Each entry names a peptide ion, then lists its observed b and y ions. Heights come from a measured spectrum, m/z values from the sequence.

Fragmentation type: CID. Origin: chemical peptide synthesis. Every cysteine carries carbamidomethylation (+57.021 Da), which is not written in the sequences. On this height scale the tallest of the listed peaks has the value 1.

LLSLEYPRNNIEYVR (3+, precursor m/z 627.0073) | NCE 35
- 219.129 : 0.001 [y3²⁺]
- 227.175 : 0.059 [b2]
- 274.187 : 0.001 [y2]
- 283.650 : 0.001 [y4²⁺]
- 314.207 : 0.015 [b3]
- 340.192 : 0.001 [y5²⁺]
- 397.214 : 0.001 [y6²⁺]
- 427.292 : 0.005 [b4]
- 437.251 : 0.008 [y3]
- 543.801 : 0.001 [b9²⁺]
- 556.334 : 0.018 [b5]
- 566.293 : 0.031 [y4]
- 580.812 : 0.096 [y9²⁺]
- 600.822 : 0.012 [b10²⁺]
- 662.344 : 0.142 [y10²⁺]
- 679.377 : 0.005 [y5]
- 719.397 : 0.015 [b6]
- 721.886 : 0.003 [b12²⁺]
- 726.865 : 0.177 [y11²⁺]
- 783.407 : 0.079 [y12²⁺]
- 793.420 : 0.001 [y6]
- 803.417 : 0.001 [b13²⁺]
- 816.450 : 0.001 [b7]
- 826.923 : 1.000 [y13²⁺]
- 852.951 : 0.002 [b14²⁺]
- 883.465 : 0.037 [y14²⁺]
- 907.463 : 0.001 [y7]
- 972.551 : 0.001 [b8]
- 1086.594 : 0.001 [b9]
- 1200.637 : 0.001 [b10]
- 1313.721 : 0.001 [b11]

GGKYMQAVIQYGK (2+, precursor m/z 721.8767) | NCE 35
- 204.134 : 0.009 [y2]
- 243.145 : 0.067 [b3]
- 333.157 : 0.004 [b6²⁺]
- 354.208 : 0.012 [y6²⁺]
- 367.198 : 0.332 [y3]
- 406.208 : 0.437 [b4]
- 418.210 : 0.010 [b8²⁺]
- 453.756 : 0.012 [y8²⁺]
- 495.256 : 0.391 [y4]
- 519.276 : 0.053 [y9²⁺]
- 537.249 : 0.479 [b5]
- 608.340 : 0.910 [y5]
- 620.313 : 0.193 [b11²⁺]
- 664.855 : 0.745 [y11²⁺]
- 665.308 : 0.745 [b6]
- 693.366 : 0.102 [y12²⁺]
- 707.409 : 0.518 [y6]
- 736.345 : 0.218 [b7]
- 778.446 : 0.827 [y7]
- 835.413 : 0.680 [b8]
- 906.504 : 0.701 [y8]
- 948.497 : 0.576 [b9]
- 1037.545 : 1.000 [y9]
- 1076.556 : 0.357 [b10]
- 1200.608 : 0.796 [y10]
- 1239.619 : 0.294 [b11]
- 1296.641 : 0.099 [b12]

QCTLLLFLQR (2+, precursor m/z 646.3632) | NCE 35
- 289.096 : 0.118 [b2]
- 303.178 : 0.154 [y2]
- 390.144 : 0.053 [b3]
- 395.253 : 0.045 [y6²⁺]
- 416.262 : 0.456 [y3]
- 502.319 : 0.150 [y8²⁺]
- 503.228 : 0.178 [b4]
- 563.330 : 1.000 [y4]
- 582.334 : 0.415 [y9²⁺]
- 616.312 : 0.704 [b5]
- 676.414 : 0.670 [y5]
- 729.396 : 0.157 [b6]
- 789.498 : 0.575 [y6]
- 876.465 : 0.108 [b7]
- 902.582 : 0.162 [y7]
- 989.549 : 0.077 [b8]
- 1003.630 : 0.203 [y8]
- 1117.607 : 0.105 [b9]
- 1163.661 : 0.200 [y9]

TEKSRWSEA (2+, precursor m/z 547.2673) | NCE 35
- 219.098 : 0.020 [y2]
- 231.098 : 0.145 [b2]
- 301.666 : 0.003 [b5²⁺]
- 306.130 : 0.023 [y3]
- 324.659 : 0.013 [y5²⁺]
- 359.193 : 0.059 [b3]
- 394.706 : 0.034 [b6²⁺]
- 432.222 : 1.000 [y7²⁺]
- 438.222 : 0.077 [b7²⁺]
- 446.225 : 0.213 [b4]
- 492.209 : 0.047 [y4]
- 496.743 : 0.163 [y8²⁺]
- 502.743 : 0.659 [b8²⁺]
- 602.326 : 0.124 [b5]
- 648.310 : 0.216 [y5]
- 735.342 : 0.753 [y6]
- 788.405 : 0.116 [b6]
- 863.437 : 0.436 [y7]
- 875.437 : 0.105 [b7]
- 1004.480 : 0.009 [b8]

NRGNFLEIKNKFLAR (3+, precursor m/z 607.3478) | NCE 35
- 175.119 : 0.032 [y1]
- 246.156 : 0.030 [y2]
- 271.151 : 0.024 [b2]
- 295.146 : 0.015 [b5²⁺]
- 317.705 : 0.004 [y5²⁺]
- 328.173 : 0.018 [b3]
- 351.688 : 0.011 [b6²⁺]
- 359.240 : 0.097 [y3]
- 374.727 : 0.106 [y6²⁺]
- 416.209 : 0.052 [b7²⁺]
- 438.774 : 0.200 [y7²⁺]
- 442.216 : 0.059 [b4]
- 495.316 : 0.797 [y8²⁺]
- 506.309 : 0.528 [y4]
- 536.799 : 0.045 [b9²⁺]
- 559.838 : 0.063 [y9²⁺]
- 589.284 : 0.224 [b5]
- 593.820 : 0.086 [b10²⁺]
- 616.380 : 0.093 [y10²⁺]
- 634.404 : 0.424 [y5]
- 657.867 : 0.169 [b11²⁺]
- 689.914 : 0.044 [y11²⁺]
- 702.368 : 0.182 [b6]
- 731.402 : 0.158 [b12²⁺]
- 748.446 : 1.000 [y6]
- 775.446 : 0.130 [y13²⁺]
- 787.944 : 0.049 [b13²⁺]
- 823.462 : 0.251 [b14²⁺]
- 831.411 : 0.928 [b7]
- 853.497 : 0.035 [y14²⁺]
- 876.541 : 0.257 [y7]
- 944.495 : 0.442 [b8]
- 989.625 : 0.076 [y8]
- 1072.590 : 0.133 [b9]
- 1118.668 : 0.050 [y9]
- 1186.633 : 0.010 [b10]
- 1231.752 : 0.004 [y10]
- 1314.728 : 0.003 [b11]
- 1378.821 : 0.002 [y11]

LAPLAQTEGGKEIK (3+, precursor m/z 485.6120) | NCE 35
- 147.113 : 0.001 [y1]
- 185.128 : 0.083 [b2]
- 259.171 : 0.001 [y4²⁺]
- 260.197 : 0.016 [y2]
- 282.181 : 0.002 [b3]
- 316.192 : 0.003 [y6²⁺]
- 389.239 : 0.001 [y3]
- 395.265 : 0.003 [b4]
- 431.237 : 0.001 [y8²⁺]
- 466.302 : 0.004 [b5]
- 495.267 : 0.004 [y9²⁺]
- 530.785 : 0.012 [y10²⁺]
- 533.798 : 0.001 [b11²⁺]
- 587.327 : 0.012 [y11²⁺]
- 594.361 : 0.001 [b6]
- 598.320 : 0.014 [b12²⁺]
- 631.377 : 0.001 [y6]
- 635.854 : 1.000 [y12²⁺]
- 671.372 : 0.014 [y13²⁺]
- 760.420 : 0.001 [y7]
- 824.451 : 0.001 [b8]
- 1066.589 : 0.001 [b11]

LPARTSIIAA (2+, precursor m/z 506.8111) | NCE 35
- 161.092 : 0.116 [y2]
- 211.144 : 0.010 [b2]
- 270.169 : 0.001 [b5²⁺]
- 274.176 : 0.063 [y3]
- 282.181 : 0.004 [b3]
- 313.685 : 0.027 [b6²⁺]
- 366.224 : 0.002 [y7²⁺]
- 370.227 : 0.208 [b7²⁺]
- 387.260 : 0.019 [y4]
- 426.769 : 0.452 [b8²⁺]
- 438.282 : 0.039 [b4]
- 450.269 : 0.148 [y9²⁺]
- 462.287 : 1.000 [b9²⁺]
- 474.292 : 0.007 [y5]
- 539.330 : 0.015 [b5]
- 575.340 : 0.004 [y6]
- 626.362 : 0.076 [b6]
- 731.441 : 0.006 [y7]
- 739.446 : 0.406 [b7]
- 802.478 : 0.033 [y8]
- 852.530 : 0.572 [b8]
- 899.531 : 0.015 [y9]
- 923.567 : 0.015 [b9]

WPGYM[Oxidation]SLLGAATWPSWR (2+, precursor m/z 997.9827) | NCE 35
- 284.139 : 0.003 [b2]
- 341.161 : 0.038 [b3]
- 361.198 : 0.019 [y2]
- 448.230 : 0.034 [y3]
- 504.224 : 0.040 [b4]
- 516.257 : 0.015 [y9²⁺]
- 545.283 : 1.000 [y4]
- 629.341 : 0.018 [y11²⁺]
- 651.260 : 0.047 [b5]
- 731.362 : 0.383 [y5]
- 738.292 : 0.030 [b6]
- 746.374 : 0.023 [y13²⁺]
- 827.906 : 0.016 [y14²⁺]
- 832.410 : 0.345 [y6]
- 851.376 : 0.089 [b7]
- 856.417 : 0.027 [y15²⁺]
- 903.447 : 0.451 [y7]
- 904.943 : 0.377 [y16²⁺]
- 964.460 : 0.188 [b8]
- 974.484 : 0.220 [y8]
- 1021.481 : 0.026 [b9]
- 1031.506 : 0.938 [y9]
- 1092.518 : 0.073 [b10]
- 1144.590 : 0.498 [y10]
- 1163.555 : 0.081 [b11]
- 1257.674 : 0.123 [y11]
- 1264.603 : 0.082 [b12]
- 1344.706 : 0.202 [y12]
- 1450.682 : 0.139 [b13]
- 1491.741 : 0.113 [y13]
- 1547.735 : 0.006 [b14]
- 1634.767 : 0.009 [b15]
- 1654.805 : 0.028 [y14]
- 1711.826 : 0.060 [y15]
- 1808.879 : 0.009 [y16]
- 1820.846 : 0.018 [b16]

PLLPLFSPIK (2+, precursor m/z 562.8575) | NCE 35
- 211.144 : 0.350 [b2]
- 260.197 : 0.039 [y2]
- 296.179 : 0.045 [y5²⁺]
- 324.228 : 0.296 [b3]
- 357.250 : 0.043 [y3]
- 401.247 : 0.037 [y7²⁺]
- 421.281 : 0.050 [b4]
- 444.282 : 0.062 [y4]
- 457.789 : 0.163 [y8²⁺]
- 514.331 : 0.079 [y9²⁺]
- 534.365 : 0.865 [b5]
- 591.350 : 0.098 [y5]
- 681.433 : 0.090 [b6]
- 704.434 : 0.042 [y6]
- 768.465 : 0.027 [b7]
- 801.487 : 1.000 [y7]
- 865.518 : 0.030 [b8]
- 914.571 : 0.294 [y8]
- 978.602 : 0.108 [b9]
- 1027.655 : 0.050 [y9]